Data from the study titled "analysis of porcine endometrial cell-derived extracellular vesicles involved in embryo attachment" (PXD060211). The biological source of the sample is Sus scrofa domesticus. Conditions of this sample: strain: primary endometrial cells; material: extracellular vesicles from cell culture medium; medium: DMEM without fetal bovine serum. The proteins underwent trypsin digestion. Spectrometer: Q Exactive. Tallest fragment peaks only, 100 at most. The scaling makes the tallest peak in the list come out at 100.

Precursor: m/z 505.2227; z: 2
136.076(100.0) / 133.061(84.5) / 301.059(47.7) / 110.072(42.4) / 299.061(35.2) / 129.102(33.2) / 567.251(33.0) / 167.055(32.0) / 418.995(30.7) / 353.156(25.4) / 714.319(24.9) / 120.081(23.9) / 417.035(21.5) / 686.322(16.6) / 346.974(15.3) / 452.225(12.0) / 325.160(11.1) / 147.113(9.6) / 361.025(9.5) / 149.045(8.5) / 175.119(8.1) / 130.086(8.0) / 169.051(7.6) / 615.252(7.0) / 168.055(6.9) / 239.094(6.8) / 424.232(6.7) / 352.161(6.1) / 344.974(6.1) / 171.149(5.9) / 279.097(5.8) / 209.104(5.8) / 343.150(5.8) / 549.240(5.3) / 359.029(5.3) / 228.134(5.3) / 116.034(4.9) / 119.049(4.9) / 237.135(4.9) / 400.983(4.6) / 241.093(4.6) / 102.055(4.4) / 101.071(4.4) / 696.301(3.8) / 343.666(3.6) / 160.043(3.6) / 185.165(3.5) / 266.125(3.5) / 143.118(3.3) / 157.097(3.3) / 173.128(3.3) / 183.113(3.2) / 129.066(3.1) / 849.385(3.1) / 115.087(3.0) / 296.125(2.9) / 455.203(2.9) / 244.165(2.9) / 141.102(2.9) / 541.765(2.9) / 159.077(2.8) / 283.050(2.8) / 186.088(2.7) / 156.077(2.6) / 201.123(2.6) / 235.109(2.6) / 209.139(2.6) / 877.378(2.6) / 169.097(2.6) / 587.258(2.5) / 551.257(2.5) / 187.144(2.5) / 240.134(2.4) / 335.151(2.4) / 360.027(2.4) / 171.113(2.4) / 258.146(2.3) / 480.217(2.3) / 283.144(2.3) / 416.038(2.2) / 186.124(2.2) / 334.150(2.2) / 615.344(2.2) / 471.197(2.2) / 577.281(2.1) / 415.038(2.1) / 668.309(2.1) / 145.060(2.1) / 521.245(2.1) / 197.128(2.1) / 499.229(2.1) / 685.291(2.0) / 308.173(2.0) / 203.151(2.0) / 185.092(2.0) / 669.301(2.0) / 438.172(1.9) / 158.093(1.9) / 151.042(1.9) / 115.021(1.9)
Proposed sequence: SGAHVDFYN
Estimated probability: 99%
Theoretical neutral mass: 1008.4301 Da | Explained intensity: 50% | Backbone bonds with an ion: 6 of 8 | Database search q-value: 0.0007 | Observed mass: 1008.431 Da | Order taken from the database: S1-G2, A3-H4
Ions assigned: 136.076 immonium Y, 133.061 y1, 110.072 immonium H, 567.251 b6, 353.156 b4, 714.319 b7, 120.081 immonium F, 686.322 a7, 452.225 b5, 325.160 a4, 424.232 a5, 352.161 internal-HVD, 279.097 y2-NH3, 209.104 internal-AH, 549.240 b6-H2O, 116.034 y1-NH3, 237.135 internal-HV, 101.071 internal-GA-CO, 696.301 b7-H2O, 266.125 internal-GAH, 129.066 internal-GA, 849.385 a8, 296.125 y2, 209.139 internal-HV-CO, 877.378 b8, 145.060 b2, 499.229 internal-HVDF, 308.173 internal-AHV